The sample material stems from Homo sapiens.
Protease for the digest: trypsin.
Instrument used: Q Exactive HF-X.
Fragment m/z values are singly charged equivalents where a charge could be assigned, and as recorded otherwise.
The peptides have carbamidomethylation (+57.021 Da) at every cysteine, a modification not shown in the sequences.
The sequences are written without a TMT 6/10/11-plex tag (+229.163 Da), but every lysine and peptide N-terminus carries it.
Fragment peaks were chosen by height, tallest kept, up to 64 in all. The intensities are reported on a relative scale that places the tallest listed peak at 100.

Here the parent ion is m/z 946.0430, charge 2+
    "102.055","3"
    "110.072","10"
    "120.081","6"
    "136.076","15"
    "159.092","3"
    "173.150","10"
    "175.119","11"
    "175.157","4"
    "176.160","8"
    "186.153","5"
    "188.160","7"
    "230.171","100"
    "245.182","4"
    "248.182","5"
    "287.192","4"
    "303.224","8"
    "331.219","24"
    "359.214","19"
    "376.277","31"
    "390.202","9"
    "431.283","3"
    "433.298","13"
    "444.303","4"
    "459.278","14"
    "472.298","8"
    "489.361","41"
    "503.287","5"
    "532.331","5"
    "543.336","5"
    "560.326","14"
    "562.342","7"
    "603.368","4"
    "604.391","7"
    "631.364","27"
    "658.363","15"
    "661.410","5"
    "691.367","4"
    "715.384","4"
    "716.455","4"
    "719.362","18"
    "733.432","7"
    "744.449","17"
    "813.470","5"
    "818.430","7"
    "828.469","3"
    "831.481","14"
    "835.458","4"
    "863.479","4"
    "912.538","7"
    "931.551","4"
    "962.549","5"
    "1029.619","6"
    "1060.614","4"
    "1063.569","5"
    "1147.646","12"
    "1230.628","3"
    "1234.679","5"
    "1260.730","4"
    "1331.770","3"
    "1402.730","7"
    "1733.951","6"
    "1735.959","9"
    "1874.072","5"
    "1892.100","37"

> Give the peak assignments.
376.277 (y1 +K), 489.361 (y2 +L), 604.391 (y3 +D), 733.432 (y4 +E), 1060.614 (y7 +VVE), 1147.646 (y8 +S), 1260.730 (y9 +I), 1331.770 (y10 +A), 331.219 (b1 +T), 459.278 (b2 +Q), 560.326 (b3 +T), 631.364 (b4 +A), 744.449 (b5 +I), 831.481 (b6 +S), 1029.619 (b8 +VV), 1402.730 (b11 +EED), 813.470 (b6-H2O), 912.538 (b7-H2O), 303.224 (a1), 431.283 (a2), 532.331 (a3), 603.368 (a4), 716.455 (a5), 102.055 (immonium E), 230.171 (tag ion)

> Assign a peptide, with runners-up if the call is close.
TQTAISVVEEDLK
Estimated confidence: firm, 99%

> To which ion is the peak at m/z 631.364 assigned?
m/z 631.364 is labelled b4, which refers to the first 4 residues (TQTA), charge 1+.

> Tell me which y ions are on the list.
y1, y2, y3, y4, y7, y8, y9 and y10.

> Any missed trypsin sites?
None present.